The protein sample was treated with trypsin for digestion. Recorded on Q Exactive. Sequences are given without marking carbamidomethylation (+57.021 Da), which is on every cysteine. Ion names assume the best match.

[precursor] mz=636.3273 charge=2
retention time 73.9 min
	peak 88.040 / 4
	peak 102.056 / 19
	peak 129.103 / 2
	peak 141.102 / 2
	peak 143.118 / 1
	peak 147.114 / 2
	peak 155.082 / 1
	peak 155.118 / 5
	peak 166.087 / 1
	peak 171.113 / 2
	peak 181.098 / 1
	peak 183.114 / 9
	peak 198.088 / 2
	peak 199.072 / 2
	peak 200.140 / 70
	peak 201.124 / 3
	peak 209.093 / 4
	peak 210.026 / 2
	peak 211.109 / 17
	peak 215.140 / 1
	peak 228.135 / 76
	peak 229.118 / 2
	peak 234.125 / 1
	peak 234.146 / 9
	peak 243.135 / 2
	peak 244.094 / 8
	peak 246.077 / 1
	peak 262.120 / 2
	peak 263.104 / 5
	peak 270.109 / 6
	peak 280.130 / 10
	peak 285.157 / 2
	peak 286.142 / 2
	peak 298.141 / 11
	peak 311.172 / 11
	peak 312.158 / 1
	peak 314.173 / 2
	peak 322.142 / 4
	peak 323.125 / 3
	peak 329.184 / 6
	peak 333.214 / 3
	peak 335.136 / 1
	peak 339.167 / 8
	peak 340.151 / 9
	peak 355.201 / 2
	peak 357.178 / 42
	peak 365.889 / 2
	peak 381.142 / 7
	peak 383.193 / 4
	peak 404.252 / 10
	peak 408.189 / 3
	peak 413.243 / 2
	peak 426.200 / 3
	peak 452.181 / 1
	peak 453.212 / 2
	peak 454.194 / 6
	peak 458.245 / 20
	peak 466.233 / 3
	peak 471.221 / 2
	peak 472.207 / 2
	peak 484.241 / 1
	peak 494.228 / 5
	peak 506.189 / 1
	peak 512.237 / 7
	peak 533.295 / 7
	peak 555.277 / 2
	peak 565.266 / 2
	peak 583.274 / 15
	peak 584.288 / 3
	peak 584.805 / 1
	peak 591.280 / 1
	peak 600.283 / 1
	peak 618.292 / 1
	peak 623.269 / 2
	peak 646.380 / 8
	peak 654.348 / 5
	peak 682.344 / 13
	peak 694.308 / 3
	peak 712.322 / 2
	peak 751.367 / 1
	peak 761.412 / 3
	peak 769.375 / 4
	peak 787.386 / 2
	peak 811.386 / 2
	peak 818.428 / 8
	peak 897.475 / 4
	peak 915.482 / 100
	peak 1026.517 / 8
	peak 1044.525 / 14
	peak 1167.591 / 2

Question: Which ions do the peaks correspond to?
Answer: 915.482: y9, 228.135: b2, 200.140: a2, 357.178: b3, 458.245: y9++, 102.056: Imm-E, 211.109: b2-NH3, 583.274: int PGDLEA, 1044.525: y10, 404.252: y4, 340.151: b3-NH3, 234.146: y2, 1026.517: y10-H2O, 818.428: y8, 646.380: y6, 339.167: b3-H2O, 533.295: y5, 512.237: int PGDLE, 329.184: a3, 270.109: int PGD, 494.228: b5-NH3, 88.040: Imm-D, 897.475: y9-H2O, 383.193: int PGDL, 333.214: y3, 761.412: y7, 201.124: int DL-CO, 243.135: int LE, 129.103: y1-H2O, 147.114: y1, 314.173: int LEA, 286.142: int GDL, 413.243: int LEAV, 229.118: int DL, 171.113: int AV, 143.118: int AV-CO, 215.140: int LE-CO, 155.082: int PG

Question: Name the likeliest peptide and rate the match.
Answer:
1) NLEPGDLEAVSK (confidence 99%)

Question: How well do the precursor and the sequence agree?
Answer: Referenced to the computed m/z of 636.3275, the error is -0.4 ppm.

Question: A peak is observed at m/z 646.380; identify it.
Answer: That's y6 at m/z 646.380, in other words the last 6 residues (LEAVSK), charge 1+.

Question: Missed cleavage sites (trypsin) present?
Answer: The peptide contains none.